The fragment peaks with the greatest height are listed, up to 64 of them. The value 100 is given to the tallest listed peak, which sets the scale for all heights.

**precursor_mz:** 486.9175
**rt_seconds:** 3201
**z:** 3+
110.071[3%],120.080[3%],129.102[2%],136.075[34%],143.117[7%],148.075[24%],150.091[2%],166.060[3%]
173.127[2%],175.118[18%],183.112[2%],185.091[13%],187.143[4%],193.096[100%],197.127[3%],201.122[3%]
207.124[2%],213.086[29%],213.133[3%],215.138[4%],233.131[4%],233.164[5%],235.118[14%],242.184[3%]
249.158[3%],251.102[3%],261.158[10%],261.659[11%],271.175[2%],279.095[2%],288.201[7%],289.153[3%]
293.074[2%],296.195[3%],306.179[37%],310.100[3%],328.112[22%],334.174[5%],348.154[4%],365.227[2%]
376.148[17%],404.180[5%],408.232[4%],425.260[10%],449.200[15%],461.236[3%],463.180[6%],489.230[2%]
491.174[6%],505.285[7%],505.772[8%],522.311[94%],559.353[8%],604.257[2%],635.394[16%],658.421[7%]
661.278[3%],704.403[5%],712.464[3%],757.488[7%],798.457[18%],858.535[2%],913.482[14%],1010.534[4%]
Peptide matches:
  [Carbamidomethyl]-YLDPDYLPHLR, probability 75%
Measured neutral mass: 1457.731 Da
Peak assignments: 110.071 is immonium H | 136.075 is immonium Y | 175.118 is y1 | 185.091 is int DP-CO | 193.096 is a1 | 207.124 is int PH-CO | 213.086 is int DP | 213.133 is y3²⁺ | 235.118 is int PH | 251.102 is int DY-CO | 261.659 is y4²⁺ | 271.175 is y2-NH3 | 279.095 is int DY | 288.201 is y2 | 306.179 is a2 | 328.112 is int DPD | 334.174 is b2 | 376.148 is int PDY | 408.232 is y3-NH3 | 425.260 is y3 | 449.200 is b3 | 489.230 is int PDYL | 491.174 is int DPDY | 505.285 is y4-NH3 | 505.772 is y8²⁺ | 522.311 is y4 | 635.394 is y5 | 661.278 is b5 | 798.457 is y6 | 913.482 is y7 | 1010.534 is y8

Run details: This sample is of Phaeodactylum tricornutum origin. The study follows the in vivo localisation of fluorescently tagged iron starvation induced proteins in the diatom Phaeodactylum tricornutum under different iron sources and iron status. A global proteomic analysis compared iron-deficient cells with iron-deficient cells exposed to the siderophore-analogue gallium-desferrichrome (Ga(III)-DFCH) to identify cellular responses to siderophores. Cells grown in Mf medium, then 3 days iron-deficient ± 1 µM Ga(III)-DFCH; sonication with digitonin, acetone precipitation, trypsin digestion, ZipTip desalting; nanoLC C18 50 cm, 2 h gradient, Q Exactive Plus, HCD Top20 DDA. Sample conditions: material: cells. Proteolysis: trypsin. Source instrument: Q Exactive Plus.